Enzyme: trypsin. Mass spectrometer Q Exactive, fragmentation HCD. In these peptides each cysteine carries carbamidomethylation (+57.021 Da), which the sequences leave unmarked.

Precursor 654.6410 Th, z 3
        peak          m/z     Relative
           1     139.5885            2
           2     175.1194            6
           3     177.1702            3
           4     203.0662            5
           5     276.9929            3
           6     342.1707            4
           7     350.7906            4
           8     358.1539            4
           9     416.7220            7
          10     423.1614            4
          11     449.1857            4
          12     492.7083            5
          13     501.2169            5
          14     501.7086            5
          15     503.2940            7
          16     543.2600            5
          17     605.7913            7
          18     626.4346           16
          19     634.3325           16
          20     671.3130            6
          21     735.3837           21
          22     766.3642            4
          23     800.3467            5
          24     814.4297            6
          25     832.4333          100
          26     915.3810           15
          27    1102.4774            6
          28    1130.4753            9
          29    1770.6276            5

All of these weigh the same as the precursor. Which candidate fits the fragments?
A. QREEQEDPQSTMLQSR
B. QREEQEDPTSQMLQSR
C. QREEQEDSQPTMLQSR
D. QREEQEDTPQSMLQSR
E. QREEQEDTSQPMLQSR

Best fit: C
Counting the matched b and y ions gives 8 for A, 7 for B, 12 for C, 7 for D and 7 for E.

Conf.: 0.99
Labelled peaks:
175.1194,y1
503.2940,y4
634.3325,y5
735.3837,y6
832.4333,y7
416.7220,y7++
543.2600,b4
671.3130,b5
800.3467,b6
915.3810,b7
501.7086,b8++
1130.4753,b9
814.4297,y7-H2O
449.1857,b7-H2O++
492.7083,b8-H2O++
1102.4774,a9
203.0662,int DS